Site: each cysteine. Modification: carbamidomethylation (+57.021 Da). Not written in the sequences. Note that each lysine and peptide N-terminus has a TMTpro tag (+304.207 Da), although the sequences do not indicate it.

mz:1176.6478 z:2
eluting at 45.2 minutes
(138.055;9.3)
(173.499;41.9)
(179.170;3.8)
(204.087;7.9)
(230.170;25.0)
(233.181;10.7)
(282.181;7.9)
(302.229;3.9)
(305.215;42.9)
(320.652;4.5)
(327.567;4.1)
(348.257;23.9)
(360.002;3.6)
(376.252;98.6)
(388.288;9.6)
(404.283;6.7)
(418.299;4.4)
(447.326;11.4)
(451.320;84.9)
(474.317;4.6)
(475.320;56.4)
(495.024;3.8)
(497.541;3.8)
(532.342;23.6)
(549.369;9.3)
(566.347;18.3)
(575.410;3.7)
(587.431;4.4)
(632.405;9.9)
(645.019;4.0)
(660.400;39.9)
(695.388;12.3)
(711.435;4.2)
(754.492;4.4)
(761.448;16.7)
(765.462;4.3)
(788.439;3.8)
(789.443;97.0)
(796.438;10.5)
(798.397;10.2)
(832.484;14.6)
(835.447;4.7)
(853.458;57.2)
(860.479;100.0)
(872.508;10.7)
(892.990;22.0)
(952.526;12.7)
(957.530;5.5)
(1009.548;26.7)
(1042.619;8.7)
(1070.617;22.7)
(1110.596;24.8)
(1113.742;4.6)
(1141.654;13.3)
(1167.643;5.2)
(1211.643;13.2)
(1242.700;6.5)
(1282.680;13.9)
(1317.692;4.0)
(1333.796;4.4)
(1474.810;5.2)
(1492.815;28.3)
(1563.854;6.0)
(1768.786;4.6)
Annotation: y1 +K 451.32; y2 +D 566.35; y3 +E 695.39; y4 +T 796.44; y5 +G 853.46; y6 +V 952.53; y7 +G 1009.55; y8 +T 1110.60; y9 +T 1211.64; y10 +A 1282.68; y12 +PL 1492.82; y13 +A 1563.85; b1 +A 376.25; b2 +V 475.32; b3 +G 532.34; b4 +Q 660.40; b5 +E 789.44; b6 +A 860.48; b7 +P 957.53; b8 +L 1070.62; b9 +A 1141.65; b10 +T 1242.70; y5-H2O 835.45; y12-H2O 1474.81; a1 348.26; a2 447.33; a4 632.41; a5 761.45; a6 832.48; a8 1042.62; parent-H2O++ 1167.64; int APL 282.18; intact tag 305.22
Assignment: AVGQEAPLATTGVGTEDK (confidence 99%)
Precursor error: -0.8 ppm
Share of listed intensity explained: 79%
Bond coverage: 17 of 17
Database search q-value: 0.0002
Species: Rattus norvegicus
Residues whose order the peaks leave open: none

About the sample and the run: Sample species: Rattus norvegicus. Enzyme: trypsin. Spectra were acquired by HCD fragmentation; the instrument was Orbitrap Fusion.